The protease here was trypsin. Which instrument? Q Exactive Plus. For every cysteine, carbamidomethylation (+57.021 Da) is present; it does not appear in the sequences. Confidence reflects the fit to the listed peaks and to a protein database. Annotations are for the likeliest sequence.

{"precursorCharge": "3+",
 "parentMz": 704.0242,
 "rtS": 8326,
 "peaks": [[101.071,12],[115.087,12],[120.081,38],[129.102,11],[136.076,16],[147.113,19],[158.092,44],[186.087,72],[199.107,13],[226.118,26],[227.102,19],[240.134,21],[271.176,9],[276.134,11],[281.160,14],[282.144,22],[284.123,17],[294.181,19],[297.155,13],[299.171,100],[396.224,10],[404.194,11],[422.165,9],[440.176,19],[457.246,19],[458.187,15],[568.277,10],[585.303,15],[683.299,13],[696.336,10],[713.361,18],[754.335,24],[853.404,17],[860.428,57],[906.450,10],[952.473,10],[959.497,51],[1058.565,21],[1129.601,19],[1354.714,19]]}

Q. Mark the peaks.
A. 147.113 [y1], 294.181 [y2], 457.246 [y3], 585.303 [y4], 713.361 [y5], 860.428 [y6], 959.497 [y7], 1058.565 [y8], 1129.601 [y9], 1354.714 [y11], 906.450 [y16(2+)], 186.087 [b2], 299.171 [b3], 396.224 [b4], 853.404 [b9], 129.102 [y1-H2O], 568.277 [y4-NH3], 696.336 [y5-NH3], 281.160 [b3-H2O], 282.144 [b3-NH3], 158.092 [a2], 271.176 [a3], 199.107 [PE-CO internal], 226.118 [PQ internal], 227.102 [PE internal], 276.134 [FQ internal], 284.123 [PEG internal], 297.155 [PQA internal], 404.194 [FQQ internal], 458.187 [PEGSS internal], 101.071 [imm(Q)], 120.081 [imm(F)], 136.076 [imm(Y)]

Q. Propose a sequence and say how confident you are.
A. NALPEGSSPQAVVFQQYFK (prob. 99%)